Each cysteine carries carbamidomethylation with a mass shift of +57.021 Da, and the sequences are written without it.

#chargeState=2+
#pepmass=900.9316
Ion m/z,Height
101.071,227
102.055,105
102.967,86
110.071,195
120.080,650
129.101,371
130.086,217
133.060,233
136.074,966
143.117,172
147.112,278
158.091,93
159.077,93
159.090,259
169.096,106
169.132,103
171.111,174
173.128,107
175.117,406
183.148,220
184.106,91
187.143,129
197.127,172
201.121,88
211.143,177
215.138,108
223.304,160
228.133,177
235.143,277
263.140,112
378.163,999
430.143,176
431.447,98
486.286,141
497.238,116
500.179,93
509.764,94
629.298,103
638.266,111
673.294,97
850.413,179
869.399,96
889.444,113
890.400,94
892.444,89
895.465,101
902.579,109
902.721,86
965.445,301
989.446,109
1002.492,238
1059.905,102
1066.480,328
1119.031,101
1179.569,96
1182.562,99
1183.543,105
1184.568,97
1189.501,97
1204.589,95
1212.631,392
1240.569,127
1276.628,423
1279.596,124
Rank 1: YVDFPITDVLQM[+15.9949]MGR [leaning] or YVDFPITDVLQMM[+15.9949]GR [doubtful]
The peaks do not settle the modification site.
Protein match: Activating signal cointegrator 1 complex subunit 3 (ASCC3, Q8N3C0); Protein's organism: Homo sapiens; Precursor neutral mass: 1799.849 Da
Peak annotations (best match):
  175.117 y1+
  638.266 y5+
  850.413 y7+
  965.445 y8+
  1066.480 y9+
  1179.569 y10+
  1276.628 y11+
  263.140 b2+
  378.163 b3+
  158.091 y1-NH3+
  1002.492 y9-CH4SO+
  1212.631 y11-CH4SO+
  235.143 a2+
  101.071 imm Q
  120.080 imm F
  136.074 imm Y

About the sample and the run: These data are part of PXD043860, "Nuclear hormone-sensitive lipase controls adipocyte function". The sample was taken from Homo sapiens. For digestion, trypsin was used. Instrument of acquisition: Q Exactive. Charge deconvolution was applied to those fragments whose charge was readable.